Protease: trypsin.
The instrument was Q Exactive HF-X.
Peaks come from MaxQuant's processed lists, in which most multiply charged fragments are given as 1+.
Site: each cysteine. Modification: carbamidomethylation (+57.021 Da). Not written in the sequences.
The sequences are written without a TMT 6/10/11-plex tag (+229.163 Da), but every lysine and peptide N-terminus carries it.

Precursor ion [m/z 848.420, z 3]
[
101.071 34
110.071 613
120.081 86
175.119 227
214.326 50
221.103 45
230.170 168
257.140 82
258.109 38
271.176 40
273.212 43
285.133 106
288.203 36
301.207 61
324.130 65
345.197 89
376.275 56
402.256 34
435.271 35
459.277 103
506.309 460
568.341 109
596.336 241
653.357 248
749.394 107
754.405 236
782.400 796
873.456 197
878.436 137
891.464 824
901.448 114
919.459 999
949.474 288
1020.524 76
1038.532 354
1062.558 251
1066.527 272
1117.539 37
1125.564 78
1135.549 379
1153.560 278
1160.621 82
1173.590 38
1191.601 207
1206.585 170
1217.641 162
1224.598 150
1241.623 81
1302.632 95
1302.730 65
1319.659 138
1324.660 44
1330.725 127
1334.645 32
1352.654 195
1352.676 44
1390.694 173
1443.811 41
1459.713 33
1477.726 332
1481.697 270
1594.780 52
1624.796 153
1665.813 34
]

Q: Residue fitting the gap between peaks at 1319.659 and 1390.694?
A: A residue mass of 71.037, that of alanine (A), matches the observed gap of 71.035.

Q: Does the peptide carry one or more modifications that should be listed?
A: No, none to report.

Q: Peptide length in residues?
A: Number of residues: 21.

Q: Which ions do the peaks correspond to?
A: imm Q 101.071, imm H 110.071, imm F 120.081, y1 175.119, tag ion 230.170, int HF-CO 257.140, int QE 258.109, y2-NH3 271.176, a1 273.212, int HF 285.133, y2 288.203, b1 301.207, int HGE 324.130, b2 402.256, y3 435.271, b3 459.277, y4 506.309, a4 568.341, b4 596.336, b5 653.357, y6 749.394, a6 754.405, b6 782.400, y7 878.436, a7 891.464, b7-H2O 901.448, b7 919.459, y8 949.474, a8 1038.532, y9 1062.558, b8 1066.527, a9 1125.564, b9-H2O 1135.549, b9 1153.560, y10-H2O 1173.590, y10 1191.601, b10-H2O 1206.585, b10 1224.598, y11-NH3 1302.632, y11 1319.659, a11 1324.660, b11-H2O 1334.645, b11 1352.654, y12 1390.694, y13-H2O 1459.713, y13 1477.726, b12 1481.697, b13 1594.780, y14 1624.796, b14 1665.813

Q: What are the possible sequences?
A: ATGHGEHFSAQELAEQDAFLR
Confidence: very high, 99%

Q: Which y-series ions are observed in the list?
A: y1, y2, y3, y4, y6, y7, y8, y9, y10, y11, y12, y13 and y14.

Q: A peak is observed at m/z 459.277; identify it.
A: m/z 459.277, ion b3, the first 3 residues (ATG), charge 1+.